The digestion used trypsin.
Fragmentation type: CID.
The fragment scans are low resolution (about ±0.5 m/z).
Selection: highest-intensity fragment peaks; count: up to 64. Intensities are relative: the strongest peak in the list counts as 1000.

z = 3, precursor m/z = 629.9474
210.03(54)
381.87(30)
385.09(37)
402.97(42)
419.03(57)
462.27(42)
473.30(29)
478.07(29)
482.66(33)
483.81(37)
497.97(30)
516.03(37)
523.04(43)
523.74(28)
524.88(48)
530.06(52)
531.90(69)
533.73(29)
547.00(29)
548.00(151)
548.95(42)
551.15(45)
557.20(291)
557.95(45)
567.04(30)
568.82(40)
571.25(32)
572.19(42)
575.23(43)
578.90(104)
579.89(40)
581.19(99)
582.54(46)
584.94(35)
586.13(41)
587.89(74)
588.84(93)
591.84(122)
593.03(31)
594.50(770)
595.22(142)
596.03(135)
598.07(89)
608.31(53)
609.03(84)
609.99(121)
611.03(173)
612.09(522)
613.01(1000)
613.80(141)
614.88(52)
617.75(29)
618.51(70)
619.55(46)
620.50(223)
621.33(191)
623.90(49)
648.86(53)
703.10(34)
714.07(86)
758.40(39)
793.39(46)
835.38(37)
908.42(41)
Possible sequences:
- FAHQDDEHDSMLSVTR - very strong, 99%
PTMs: none | Molecular formula: C78H118N24O29S | Mass error: -0.7 ppm | Share of listed intensity explained: 17% | Bonds covered: 6 of 15 | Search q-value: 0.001 | Residues whose order the peaks leave open: F1-A2, H3-D6, E7-H8, M11-L12, S13-R16
Matched peaks:
* 462.27 = y4
* 548.00 = b9++
* 557.20 = y5-H2O or y14+++
* 578.90 = y10-H2O++
* 581.19 = b5-H2O or y15+++
* 587.89 = y10++
* 591.84 = b10++
* 714.07 = b12++
* 793.39 = y7
* 835.38 = y14++
* 908.42 = y8